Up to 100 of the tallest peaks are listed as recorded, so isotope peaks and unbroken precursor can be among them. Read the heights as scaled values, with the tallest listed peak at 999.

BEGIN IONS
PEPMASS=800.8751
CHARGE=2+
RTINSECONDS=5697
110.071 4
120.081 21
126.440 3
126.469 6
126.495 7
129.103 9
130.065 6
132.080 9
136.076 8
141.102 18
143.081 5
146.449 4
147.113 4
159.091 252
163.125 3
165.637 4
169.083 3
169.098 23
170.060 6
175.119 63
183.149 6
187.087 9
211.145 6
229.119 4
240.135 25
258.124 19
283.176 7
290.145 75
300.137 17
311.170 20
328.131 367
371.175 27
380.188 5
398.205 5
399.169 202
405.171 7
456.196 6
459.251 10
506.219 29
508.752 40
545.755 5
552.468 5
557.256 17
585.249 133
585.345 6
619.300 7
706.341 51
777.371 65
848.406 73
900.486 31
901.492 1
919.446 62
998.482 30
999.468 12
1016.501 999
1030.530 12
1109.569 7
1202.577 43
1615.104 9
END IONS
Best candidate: C(pyrocam)LAAWPAAASITDDR - medium, 70%
Precursor neutral mass: 1599.736 Da
Peak annotations: y1 at 175.119 | y2 at 290.145 | y3 at 405.171 | y4 at 506.219 | y5 at 619.300 | y6 at 706.341 | y7 at 777.371 | y8 at 848.406 | y9 at 919.446 | y10 at 1016.501 | y10(2+) at 508.752 | y11 at 1202.577 | b3 at 328.131 | b4 at 399.169 | b5 at 585.249 | y7-18(2+) at 380.188 | y10-18 at 998.482 | y10-17 at 999.468 | a3 at 300.137 | a4 at 371.175 | a5 at 557.256 | internal-PA-28 at 141.102 | internal-AA at 143.081 | internal-PA at 169.098 | internal-PAA at 240.135 | internal-AW at 258.124 | internal-PAAA at 311.170 | internal-PAAAS at 398.205 | imm. W at 159.091

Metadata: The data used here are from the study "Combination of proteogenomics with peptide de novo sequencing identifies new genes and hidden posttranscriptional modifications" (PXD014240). Organism of origin: Sordaria macrospora. Conditions of this sample: strain: R19027 (wild type); genotype: wild type; genome: PRJNA391581; material: mycelium; time: 7 days; medium: BMM liquid medium; method: trypsin digestion, pH 8. Peptides were generated by digestion with trypsin.